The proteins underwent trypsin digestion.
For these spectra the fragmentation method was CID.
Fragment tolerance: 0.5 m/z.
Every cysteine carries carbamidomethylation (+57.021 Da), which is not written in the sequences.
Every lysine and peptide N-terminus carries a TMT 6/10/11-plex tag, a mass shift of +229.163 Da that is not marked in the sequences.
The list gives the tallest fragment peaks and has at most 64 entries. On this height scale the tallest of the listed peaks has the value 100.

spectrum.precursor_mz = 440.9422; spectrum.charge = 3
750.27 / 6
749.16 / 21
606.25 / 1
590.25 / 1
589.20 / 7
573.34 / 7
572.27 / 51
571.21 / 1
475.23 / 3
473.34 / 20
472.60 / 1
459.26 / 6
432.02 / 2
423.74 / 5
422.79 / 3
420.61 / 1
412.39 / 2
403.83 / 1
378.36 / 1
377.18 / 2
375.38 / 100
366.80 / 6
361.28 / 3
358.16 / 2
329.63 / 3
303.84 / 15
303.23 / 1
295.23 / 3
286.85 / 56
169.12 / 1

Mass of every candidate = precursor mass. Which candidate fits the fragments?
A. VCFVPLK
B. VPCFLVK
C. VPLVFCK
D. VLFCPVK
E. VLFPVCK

Option D.

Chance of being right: 99%
Peaks accounted for:
| m/z | ion |
|---|---|
| 475.23 | y2 |
| 572.27 | y3 |
| 286.85 | y3++ |
| 589.20 | b3 |
| 749.16 | b4 |
| 375.38 | b4++ |
| 423.74 | b5++ |
| 473.34 | b6++ |
| 573.34 | y3 isotope |
| 590.25 | b3 isotope |
| 750.27 | b4 isotope |